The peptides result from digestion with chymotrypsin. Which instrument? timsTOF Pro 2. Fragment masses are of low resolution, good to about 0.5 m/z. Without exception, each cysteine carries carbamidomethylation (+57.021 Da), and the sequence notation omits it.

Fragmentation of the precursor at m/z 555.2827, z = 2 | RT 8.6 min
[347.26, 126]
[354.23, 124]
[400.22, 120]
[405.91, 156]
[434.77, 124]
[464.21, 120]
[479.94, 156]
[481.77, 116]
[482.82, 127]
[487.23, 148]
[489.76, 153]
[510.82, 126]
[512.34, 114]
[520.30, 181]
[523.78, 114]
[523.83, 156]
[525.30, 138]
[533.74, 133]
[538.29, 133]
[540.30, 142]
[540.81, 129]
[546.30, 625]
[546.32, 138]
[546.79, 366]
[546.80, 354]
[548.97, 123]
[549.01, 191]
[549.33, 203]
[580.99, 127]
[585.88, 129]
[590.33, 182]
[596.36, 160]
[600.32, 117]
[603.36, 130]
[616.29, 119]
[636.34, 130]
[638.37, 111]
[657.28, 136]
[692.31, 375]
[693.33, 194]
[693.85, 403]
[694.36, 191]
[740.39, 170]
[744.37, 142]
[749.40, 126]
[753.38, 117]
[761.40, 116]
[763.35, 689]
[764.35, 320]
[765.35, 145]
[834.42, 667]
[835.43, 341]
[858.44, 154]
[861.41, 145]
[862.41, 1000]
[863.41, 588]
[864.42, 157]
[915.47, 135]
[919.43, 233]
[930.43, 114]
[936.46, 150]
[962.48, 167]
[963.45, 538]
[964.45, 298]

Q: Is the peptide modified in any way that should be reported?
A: No modification to report.

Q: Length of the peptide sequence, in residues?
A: Number of residues: 10.

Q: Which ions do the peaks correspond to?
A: {"y3+ +VTK": 347.26, "y6+ +GDA": 590.33, "y9+ +SER": 962.48, "y9++": 481.77, "b4+": 520.30, "b6+ +GD": 692.31, "b7+ +A": 763.35, "b8+ +V": 862.41, "b9+ +T": 963.45, "y4-H2O+": 400.22, "y8-NH3+": 858.44, "p-H2O++": 546.30, "b6+ isotope": 693.33, "b7+ isotope": 764.35, "b8+ isotope": 863.41, "b9+ isotope": 964.45}

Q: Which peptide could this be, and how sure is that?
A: FSERGDAVTK
Certainty: 99%

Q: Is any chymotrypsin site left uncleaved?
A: Missed after F1; count 1.

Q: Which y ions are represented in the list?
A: y3, y6 and y9.

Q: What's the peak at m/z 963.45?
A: m/z 963.45: b9+, the first 9 residues (FSERGDAVT), charge 1+.